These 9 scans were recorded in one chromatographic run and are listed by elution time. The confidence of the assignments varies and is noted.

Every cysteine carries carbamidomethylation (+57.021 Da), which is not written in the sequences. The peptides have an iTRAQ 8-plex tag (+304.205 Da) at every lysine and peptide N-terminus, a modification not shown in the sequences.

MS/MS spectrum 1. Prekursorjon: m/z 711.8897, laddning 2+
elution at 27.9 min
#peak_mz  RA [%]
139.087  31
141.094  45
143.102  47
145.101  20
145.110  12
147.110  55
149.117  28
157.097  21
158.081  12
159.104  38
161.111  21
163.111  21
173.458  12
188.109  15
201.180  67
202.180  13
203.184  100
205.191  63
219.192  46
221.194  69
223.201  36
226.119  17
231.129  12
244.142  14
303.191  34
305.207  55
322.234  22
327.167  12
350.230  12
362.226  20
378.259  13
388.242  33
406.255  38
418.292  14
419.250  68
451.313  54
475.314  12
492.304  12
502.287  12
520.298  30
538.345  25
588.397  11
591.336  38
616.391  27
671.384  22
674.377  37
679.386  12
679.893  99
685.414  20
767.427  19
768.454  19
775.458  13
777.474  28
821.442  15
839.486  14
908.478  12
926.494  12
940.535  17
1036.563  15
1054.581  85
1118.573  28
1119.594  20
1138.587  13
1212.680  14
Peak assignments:
679.893 → p-CH4SO^2
419.250 → b1
305.207 → tag ion
451.313 → y1
591.336 → b3
520.298 → b2
538.345 → y2
685.414 → y3
768.454 → y4-CH4SO
940.535 → y6-CH4SO
821.442 → b5-CH4SO
839.486 → y5-CH4SO
502.287 → b2-H2O
492.304 → a2
Assignment: NTAM[+15.9949]FSK
Confidence: 90%
PTMs: oxidation on M4; Chemical formula: C48[13C]14H103N15[15N]2O18S; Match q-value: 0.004

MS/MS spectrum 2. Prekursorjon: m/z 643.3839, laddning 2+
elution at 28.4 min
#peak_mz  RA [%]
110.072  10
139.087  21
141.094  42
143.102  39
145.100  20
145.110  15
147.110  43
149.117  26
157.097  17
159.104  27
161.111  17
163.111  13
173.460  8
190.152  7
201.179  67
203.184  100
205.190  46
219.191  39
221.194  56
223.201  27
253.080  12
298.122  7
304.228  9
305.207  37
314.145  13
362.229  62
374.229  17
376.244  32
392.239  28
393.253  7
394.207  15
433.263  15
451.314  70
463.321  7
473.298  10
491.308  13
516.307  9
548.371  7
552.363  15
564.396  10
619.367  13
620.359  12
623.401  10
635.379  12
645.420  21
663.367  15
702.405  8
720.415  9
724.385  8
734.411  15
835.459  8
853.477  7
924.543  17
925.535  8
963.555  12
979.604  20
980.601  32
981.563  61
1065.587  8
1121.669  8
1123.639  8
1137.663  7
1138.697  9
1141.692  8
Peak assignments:
451.314 → y1
362.229 → b1
924.543 → y6
663.367 → b4
552.363 → y2
734.411 → b5
635.379 → a4
623.401 → y3
516.307 → b3
835.459 → b6
Assignment: GPGFATK
Confidence: 98%
PTMs: only the fixed ones; Chemical formula: C45[13C]14H96N14[15N]2O15; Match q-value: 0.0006

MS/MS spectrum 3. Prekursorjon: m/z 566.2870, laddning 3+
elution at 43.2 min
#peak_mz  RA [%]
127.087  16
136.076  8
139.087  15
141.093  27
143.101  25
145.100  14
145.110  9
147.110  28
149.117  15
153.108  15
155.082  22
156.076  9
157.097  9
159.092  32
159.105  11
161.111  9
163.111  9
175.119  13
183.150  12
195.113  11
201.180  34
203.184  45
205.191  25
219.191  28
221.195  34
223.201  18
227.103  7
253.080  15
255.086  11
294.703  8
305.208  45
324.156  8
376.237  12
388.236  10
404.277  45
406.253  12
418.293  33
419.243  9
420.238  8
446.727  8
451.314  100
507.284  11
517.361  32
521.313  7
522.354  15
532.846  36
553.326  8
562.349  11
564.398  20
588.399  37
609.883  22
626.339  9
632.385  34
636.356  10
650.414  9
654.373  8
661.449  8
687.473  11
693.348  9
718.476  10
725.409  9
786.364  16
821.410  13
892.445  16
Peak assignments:
159.092 → W immonium
786.364 → y6
175.119 → y1
725.409 → b4
626.339 → y5
553.326 → b2
654.373 → b3
Assignment: TFTAWCNSHLR
Confidence: 90%
PTMs: only the fixed ones; Chemical formula: C68[13C]7H113N22[15N]O20S; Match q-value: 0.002; Taxon: Sus scrofa

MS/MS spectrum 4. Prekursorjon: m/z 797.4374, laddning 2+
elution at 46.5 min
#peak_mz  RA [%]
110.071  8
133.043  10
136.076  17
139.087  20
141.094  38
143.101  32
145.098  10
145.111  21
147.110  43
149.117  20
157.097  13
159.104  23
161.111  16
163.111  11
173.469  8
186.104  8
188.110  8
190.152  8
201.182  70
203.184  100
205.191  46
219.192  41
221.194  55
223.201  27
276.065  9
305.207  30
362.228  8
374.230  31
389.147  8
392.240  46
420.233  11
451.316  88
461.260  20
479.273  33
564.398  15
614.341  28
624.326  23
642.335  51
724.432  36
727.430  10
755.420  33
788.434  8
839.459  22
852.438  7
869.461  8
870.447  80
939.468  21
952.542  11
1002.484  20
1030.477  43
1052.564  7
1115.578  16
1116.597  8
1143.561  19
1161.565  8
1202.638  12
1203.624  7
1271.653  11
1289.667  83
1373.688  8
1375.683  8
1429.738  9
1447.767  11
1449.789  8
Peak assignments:
451.316 → y1
870.447 → b5
642.335 → b3
392.240 → b1
1030.477 → b6
724.432 → y3
479.273 → b2
755.420 → b4
614.341 → a3
624.326 → b3-H2O
839.459 → y4
1002.484 → a6
461.260 → b2-H2O
1143.561 → b7
136.076 → Y immonium
564.398 → y2
1202.638 → y7
420.233 → y4^2
952.542 → y5
133.043 → C(cam) immonium
727.430 → a4
788.434 → p-H2O^2
389.147 → LDC internal
852.438 → b5-H2O
Assignment: SSYLDCIK
Confidence: 99%
PTMs: only the fixed ones; Chemical formula: C56[13C]14H116N16[15N]2O21S; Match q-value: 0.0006

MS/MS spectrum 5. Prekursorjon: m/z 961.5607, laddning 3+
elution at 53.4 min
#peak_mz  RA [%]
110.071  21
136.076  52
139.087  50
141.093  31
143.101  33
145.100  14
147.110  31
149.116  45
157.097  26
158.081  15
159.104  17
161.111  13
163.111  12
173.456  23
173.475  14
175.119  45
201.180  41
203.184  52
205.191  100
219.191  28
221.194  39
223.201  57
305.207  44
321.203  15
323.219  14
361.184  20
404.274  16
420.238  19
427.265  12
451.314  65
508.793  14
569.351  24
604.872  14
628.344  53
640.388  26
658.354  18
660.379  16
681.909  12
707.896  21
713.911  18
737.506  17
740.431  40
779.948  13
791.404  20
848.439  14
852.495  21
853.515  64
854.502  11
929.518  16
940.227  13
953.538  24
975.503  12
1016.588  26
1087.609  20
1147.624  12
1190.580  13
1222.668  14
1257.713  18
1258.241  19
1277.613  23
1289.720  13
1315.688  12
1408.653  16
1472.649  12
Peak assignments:
451.314 → y1
640.388 → b7^2
569.351 → b5^2
713.911 → b8^2
737.506 → b1
604.872 → b6^2
940.227 → p-CH4SO^3
Assignment: KAITDAAM[+15.9949]MAEELKK
Confidence: 80%
Other candidates: KAITDAAMM[+15.9949]AEELKK, probability 10%

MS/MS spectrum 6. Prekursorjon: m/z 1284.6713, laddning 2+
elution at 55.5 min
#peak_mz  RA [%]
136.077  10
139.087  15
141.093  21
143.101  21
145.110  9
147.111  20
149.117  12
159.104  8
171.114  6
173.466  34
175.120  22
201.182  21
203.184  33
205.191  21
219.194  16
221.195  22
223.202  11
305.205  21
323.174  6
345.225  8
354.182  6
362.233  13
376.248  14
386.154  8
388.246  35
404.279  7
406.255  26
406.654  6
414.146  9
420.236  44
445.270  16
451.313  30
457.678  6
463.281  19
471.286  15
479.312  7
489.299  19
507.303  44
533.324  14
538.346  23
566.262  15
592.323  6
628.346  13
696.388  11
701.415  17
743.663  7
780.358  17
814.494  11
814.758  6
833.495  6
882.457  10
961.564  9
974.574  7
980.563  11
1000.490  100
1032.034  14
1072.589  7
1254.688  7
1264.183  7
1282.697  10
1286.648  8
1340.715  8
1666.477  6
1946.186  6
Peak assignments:
507.303 → b2
451.313 → y1
406.255 → b1
538.346 → y2
489.299 → b2-H2O
701.415 → b4
814.494 → y4
1282.697 → y8
136.077 → Y immonium
961.564 → y5
1286.648 → b9
479.312 → a2
Assignment: TTPPQQDVDGTYFLYSK
Confidence: 99%
PTMs: only the fixed ones; Chemical formula: C103[13C]14H178N26[15N]2O36; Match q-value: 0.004

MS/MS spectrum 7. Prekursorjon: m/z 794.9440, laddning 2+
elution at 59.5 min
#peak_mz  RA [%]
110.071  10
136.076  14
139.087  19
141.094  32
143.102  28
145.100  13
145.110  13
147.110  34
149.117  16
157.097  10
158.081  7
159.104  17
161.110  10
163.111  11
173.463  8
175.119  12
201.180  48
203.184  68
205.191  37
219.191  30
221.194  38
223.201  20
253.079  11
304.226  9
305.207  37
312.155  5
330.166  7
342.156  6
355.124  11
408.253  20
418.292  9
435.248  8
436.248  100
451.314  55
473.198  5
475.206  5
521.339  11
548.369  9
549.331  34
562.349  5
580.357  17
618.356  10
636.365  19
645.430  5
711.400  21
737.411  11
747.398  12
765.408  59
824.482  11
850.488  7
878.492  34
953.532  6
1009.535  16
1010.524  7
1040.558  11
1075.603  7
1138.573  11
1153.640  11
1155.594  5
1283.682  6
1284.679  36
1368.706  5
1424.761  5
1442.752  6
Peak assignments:
436.248 → b1
765.408 → b4
451.314 → y1
549.331 → b2
878.492 → b5
711.400 → y3
408.253 → a1
636.365 → b3
580.357 → y2
1009.535 → b6
747.398 → b4-H2O
1138.573 → b7
1040.558 → y6
1153.640 → y7
824.482 → y4
521.339 → a2
737.411 → a4
618.356 → b3-H2O
330.166 → LSE internal
953.532 → y5
562.349 → y2-H2O
312.155 → LSE-H2O internal
Assignment: MLSEIMEK
Confidence: 99%
PTMs: only the fixed ones; Chemical formula: C55[13C]14H121N15[15N]2O20S2; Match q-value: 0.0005

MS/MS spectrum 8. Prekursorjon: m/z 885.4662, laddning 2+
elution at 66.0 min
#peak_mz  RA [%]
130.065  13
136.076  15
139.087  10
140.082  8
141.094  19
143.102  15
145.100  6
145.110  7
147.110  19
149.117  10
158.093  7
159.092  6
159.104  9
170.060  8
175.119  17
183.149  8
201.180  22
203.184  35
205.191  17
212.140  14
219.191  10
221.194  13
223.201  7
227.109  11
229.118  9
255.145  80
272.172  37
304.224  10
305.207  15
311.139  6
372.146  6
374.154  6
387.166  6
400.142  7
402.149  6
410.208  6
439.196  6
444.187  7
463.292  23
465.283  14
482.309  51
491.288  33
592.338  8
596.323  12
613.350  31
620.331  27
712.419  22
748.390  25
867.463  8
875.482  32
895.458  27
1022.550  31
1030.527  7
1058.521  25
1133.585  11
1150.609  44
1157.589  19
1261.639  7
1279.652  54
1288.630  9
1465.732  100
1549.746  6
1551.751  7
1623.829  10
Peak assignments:
255.145 → y2-NH3
1279.652 → y10
482.309 → y4
1150.609 → y9
272.172 → y2
491.288 → b1
875.482 → y7
613.350 → y5
1022.550 → y8
620.331 → b2
895.458 → b4
1058.521 → b5
748.390 → b3
463.292 → a1
712.419 → y6
1157.589 → b6
175.119 → y1
136.076 → Y immonium
465.283 → y4-NH3
596.323 → y5-NH3
1133.585 → y9-NH3
1288.630 → b7
867.463 → a4
592.338 → a2
1261.639 → y10-H2O
158.093 → y1-NH3
1030.527 → a5
311.139 → FY internal
159.092 → W immonium
439.196 → QFY internal
410.208 → FYV internal
Assignment: WEQFYVMPLPR
Confidence: 99%
PTMs: only the fixed ones; Chemical formula: C78[13C]7H124N19[15N]O19S; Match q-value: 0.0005

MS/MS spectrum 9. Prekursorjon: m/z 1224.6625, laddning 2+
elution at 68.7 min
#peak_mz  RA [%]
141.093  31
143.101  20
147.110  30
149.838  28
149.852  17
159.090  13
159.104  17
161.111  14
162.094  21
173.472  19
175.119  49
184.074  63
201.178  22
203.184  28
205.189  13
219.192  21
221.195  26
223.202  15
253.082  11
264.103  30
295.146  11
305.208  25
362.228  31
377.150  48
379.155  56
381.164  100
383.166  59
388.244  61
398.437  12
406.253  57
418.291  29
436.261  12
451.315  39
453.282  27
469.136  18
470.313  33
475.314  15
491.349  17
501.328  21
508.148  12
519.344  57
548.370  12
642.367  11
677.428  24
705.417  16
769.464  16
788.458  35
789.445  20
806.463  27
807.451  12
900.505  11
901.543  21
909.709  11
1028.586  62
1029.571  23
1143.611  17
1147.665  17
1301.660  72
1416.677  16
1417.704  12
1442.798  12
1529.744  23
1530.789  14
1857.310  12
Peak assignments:
1301.660 → y11
1028.586 → y8
406.253 → b1
519.344 → b2
175.119 → y1
788.458 → b4-H2O
470.313 → y4
806.463 → b4
453.282 → y4-NH3
677.428 → a3
1529.744 → y13
901.543 → b5-H2O
501.328 → b2-H2O
1147.665 → b7
491.349 → a2
1143.611 → y9
1416.677 → y12
705.417 → b3
769.464 → y6
1530.789 → b11-H2O
159.090 → W immonium
900.505 → y7
Assignment: TLWTILDGTDQMWLPVVR
Confidence: 99%
PTMs: only the fixed ones; Chemical formula: C106[13C]7H178N27[15N]O30S; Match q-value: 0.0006

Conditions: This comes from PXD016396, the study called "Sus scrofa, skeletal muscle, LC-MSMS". Sampled organism(s): Sus scrofa domesticus. Recorded for this sample: run type: fraction series; strain: Duroc x Landrace x Large White crossbred; material: longissimus dorsi skeletal muscle; multiplexed diets: control (1.31% lysine), lysine deficiency (0.83% lysine), lysine rescue, pooled reference; fraction: 14. Proteins were cut into peptides with trypsin. Peptides were fragmented with HCD and the spectra were recorded on Orbitrap Fusion.